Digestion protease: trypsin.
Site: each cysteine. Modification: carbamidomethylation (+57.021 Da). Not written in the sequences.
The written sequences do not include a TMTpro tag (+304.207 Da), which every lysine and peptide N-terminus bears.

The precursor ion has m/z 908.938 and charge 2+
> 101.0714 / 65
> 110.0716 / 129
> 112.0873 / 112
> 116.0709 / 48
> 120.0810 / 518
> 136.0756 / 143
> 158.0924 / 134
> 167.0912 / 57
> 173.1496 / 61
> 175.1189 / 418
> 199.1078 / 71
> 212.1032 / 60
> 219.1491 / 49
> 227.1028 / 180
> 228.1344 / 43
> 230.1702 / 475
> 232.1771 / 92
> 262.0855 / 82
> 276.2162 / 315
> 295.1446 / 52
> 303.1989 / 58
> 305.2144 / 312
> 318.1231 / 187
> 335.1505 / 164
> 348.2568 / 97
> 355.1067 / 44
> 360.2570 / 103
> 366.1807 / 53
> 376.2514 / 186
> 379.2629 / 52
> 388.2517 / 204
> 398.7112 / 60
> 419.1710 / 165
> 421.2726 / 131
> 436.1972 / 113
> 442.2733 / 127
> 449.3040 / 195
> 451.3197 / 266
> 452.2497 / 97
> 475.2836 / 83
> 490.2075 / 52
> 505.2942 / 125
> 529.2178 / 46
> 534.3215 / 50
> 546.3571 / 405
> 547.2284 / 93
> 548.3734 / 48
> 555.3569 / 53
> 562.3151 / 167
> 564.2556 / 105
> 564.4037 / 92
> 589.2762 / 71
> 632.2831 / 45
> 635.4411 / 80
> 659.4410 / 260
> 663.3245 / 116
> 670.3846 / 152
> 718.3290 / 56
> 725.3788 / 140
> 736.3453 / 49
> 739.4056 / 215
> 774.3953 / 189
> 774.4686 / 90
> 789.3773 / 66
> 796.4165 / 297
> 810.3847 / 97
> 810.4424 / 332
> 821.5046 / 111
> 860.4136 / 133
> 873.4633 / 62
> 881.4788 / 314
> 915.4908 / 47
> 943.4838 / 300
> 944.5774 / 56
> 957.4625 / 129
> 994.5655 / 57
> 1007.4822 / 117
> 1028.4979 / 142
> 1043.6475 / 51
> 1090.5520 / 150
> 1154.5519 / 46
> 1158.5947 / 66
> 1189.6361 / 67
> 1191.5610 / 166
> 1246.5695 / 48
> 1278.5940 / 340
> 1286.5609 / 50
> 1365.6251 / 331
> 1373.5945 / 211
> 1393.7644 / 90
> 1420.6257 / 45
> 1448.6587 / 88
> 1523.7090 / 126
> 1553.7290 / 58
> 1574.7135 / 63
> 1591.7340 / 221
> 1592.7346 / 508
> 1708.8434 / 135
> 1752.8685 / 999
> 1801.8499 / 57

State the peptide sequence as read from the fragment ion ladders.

The neutral mass calculated from the precursor m/z 908.938 and charge 2+ is 1815.861 Da.

For the y series, read from the C-terminus and start from water plus a proton (19.018):
y1 175.1189: +156.1011 = R
y2 335.1505: +160.0316 = C(+57.02)
y3 436.1972: +101.0467 = T
y4 564.2556: +128.0584 = Q
y5 663.3245: +99.0689 = V
y6 810.3847: +147.0602 = F
y7 957.4625: +147.0778 = F
y8 1028.4979: +71.0354 = A
y9 1191.5610: +163.0631 = Y
y10 1278.5940: +87.0330 = S
y11 1365.6251: +87.0311 = S
Gap from the last y ion to MH+: 451.24 = M(+15.99) with the terminal +304.21

Take a proton (1.007) as the start and read the b series from the N-terminus:
b1 452.2497: +451.2424 = M(+15.99) with the terminal +304.21
b? 789.3773: +337.1276 = a gap that this step does not resolve
b? 860.4136: +71.0363 = A
b? 1007.4822: +147.0686 = F
b? 1154.5519: +147.0697 = F

Peptide match M(ox)SSYAFFVQTCR; calc. mass 1815.861 Da.

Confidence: 99%
Assigned peaks: Imm-Q = 101.07 | Imm-R-NH3 = 112.09 | Imm-F = 120.08 | Imm-Y = 136.08 | y1-NH3 = 158.09 | y1 = 175.12 | cleaved tag = 305.21 | y2-NH3 = 318.12 | y2 = 335.15 | int AFF = 366.18 | y3-NH3 = 419.17 | y3 = 436.20 | b1 = 452.25 | b2-CH4SO = 475.28 | y4-NH3 = 547.23 | b3-CH4SO = 562.32 | y4 = 564.26 | y5 = 663.32 | b4-CH4SO = 725.38 | b4 = 789.38 | b5-CH4SO = 796.42 | y6 = 810.38 | b5 = 860.41 | b6-CH4SO = 943.48 | y7 = 957.46 | b6 = 1007.48 | y8 = 1028.50 | b7-CH4SO = 1090.55 | b7 = 1154.55 | y9 = 1191.56 | y10 = 1278.59 | y11 = 1365.63